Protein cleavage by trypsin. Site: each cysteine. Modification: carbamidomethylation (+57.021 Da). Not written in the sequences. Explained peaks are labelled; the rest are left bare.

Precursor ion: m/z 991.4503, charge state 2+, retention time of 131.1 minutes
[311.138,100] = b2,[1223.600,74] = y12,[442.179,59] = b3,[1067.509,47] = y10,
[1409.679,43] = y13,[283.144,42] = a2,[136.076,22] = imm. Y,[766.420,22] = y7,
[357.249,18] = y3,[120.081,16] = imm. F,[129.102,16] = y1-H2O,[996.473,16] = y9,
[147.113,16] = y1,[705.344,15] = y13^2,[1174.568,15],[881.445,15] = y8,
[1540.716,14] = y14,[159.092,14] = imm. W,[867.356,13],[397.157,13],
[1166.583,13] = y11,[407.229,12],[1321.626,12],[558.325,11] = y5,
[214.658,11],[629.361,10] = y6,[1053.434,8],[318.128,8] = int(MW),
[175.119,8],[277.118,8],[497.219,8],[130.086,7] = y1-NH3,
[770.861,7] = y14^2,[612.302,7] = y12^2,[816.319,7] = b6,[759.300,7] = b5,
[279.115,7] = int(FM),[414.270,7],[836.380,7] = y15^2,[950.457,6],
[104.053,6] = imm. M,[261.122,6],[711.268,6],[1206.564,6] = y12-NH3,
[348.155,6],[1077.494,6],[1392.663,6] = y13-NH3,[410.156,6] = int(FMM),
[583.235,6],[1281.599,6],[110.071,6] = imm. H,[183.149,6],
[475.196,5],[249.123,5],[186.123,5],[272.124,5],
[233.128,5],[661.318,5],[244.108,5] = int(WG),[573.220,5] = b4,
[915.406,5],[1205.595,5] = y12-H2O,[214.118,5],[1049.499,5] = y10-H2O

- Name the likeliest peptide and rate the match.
  YFMMWGVADDHASNPIK (secure)

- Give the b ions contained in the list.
  b2, b3, b4, b5 and b6.